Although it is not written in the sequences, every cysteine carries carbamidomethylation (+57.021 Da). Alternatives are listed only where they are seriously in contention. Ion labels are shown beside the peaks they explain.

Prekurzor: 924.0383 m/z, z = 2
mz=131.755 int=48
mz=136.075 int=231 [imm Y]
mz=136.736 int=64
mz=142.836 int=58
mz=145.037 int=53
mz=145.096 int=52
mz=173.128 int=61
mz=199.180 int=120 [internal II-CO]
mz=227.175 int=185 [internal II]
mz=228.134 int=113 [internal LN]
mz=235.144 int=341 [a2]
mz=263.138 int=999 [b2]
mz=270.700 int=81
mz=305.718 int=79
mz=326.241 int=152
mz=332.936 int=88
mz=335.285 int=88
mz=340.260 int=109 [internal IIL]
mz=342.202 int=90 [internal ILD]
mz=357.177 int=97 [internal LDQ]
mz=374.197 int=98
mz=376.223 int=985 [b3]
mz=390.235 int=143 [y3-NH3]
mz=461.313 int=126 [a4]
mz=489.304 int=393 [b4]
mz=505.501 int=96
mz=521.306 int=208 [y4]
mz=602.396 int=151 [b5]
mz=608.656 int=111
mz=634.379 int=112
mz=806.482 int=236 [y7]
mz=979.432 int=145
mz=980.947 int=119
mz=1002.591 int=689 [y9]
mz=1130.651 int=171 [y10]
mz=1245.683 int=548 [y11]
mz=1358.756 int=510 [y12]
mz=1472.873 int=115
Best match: VYIILDQPVTALNLFK 99%
PTMs: none
Molecular formula: C89H143N19O23
Calculated mass: 1846.0604 Da
Mass error: +0.9 ppm
Protein: Tetratricopeptide repeat protein 8 (Ttc8, Q8VD72)
Residues: 267-282
Measured neutral mass: 1846.062 Da

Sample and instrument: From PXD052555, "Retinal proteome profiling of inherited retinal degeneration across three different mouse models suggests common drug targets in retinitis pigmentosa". Sample organism: Mus musculus. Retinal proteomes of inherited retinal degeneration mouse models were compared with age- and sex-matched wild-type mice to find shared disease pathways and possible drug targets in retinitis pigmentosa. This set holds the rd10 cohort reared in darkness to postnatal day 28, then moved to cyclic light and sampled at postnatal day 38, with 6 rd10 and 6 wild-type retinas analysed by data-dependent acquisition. Recorded for this sample: material: retina; genotype: wild type; health: healthy; time: postnatal day 38; setting: dark rearing to postnatal day 28, then cyclic light rearing for 9 days; sex: female. Digestion of the proteins employed trypsin. Instrument used: Q Exactive. Fragmentation used: HCD.